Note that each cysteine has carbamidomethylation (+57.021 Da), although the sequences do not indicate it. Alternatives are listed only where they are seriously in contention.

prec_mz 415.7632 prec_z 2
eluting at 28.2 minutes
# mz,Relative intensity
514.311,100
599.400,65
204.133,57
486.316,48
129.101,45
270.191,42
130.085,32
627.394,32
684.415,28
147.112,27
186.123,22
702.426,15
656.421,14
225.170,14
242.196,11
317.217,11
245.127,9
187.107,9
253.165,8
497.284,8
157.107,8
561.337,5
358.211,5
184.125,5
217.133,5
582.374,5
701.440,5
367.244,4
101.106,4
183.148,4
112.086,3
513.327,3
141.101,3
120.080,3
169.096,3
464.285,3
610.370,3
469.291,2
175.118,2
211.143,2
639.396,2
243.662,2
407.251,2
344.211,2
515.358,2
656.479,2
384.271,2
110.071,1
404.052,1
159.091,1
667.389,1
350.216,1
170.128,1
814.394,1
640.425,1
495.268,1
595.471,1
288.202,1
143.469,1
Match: RIPFLGK, 99%
Modified residues: none; Theoretical neutral mass: 829.5174 Da; Precursor mass error: -6.7 ppm; Explained intensity: 88%; Backbone bonds with an ion: 5 of 6; Species: Flavobacterium johnsoniae
Assignments:
mz,ion
147.112,y1
204.133,y2
317.217,y3
464.285,y4
561.337,y5
270.191,b2
367.244,b3
514.311,b4
627.394,b5
684.415,b6
129.101,y1-H2O
130.085,y1-NH3
186.123,y2-H2O
187.107,y2-NH3
253.165,b2-NH3
350.216,b3-NH3
497.284,b4-NH3
610.370,b5-NH3
667.389,b6-NH3
242.196,a2
486.316,a4
599.400,a5
656.421,a6
407.251,parent-NH3(2+)
183.148,internal-IP-CO
211.143,internal-IP
217.133,internal-PF-CO
245.127,internal-PF
358.211,internal-IPF
101.106,imm K
112.086,imm R-NH3
120.080,imm F

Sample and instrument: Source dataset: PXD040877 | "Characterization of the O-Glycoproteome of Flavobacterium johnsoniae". The material is from Flavobacterium johnsoniae UW101. Recorded for this sample: strain: UW101; material: soluble fraction; extract: SDS-PAGE gel bands, trypsin digest. Proteolysis was carried out with trypsin. Analysis was carried out on Orbitrap Fusion Lumos.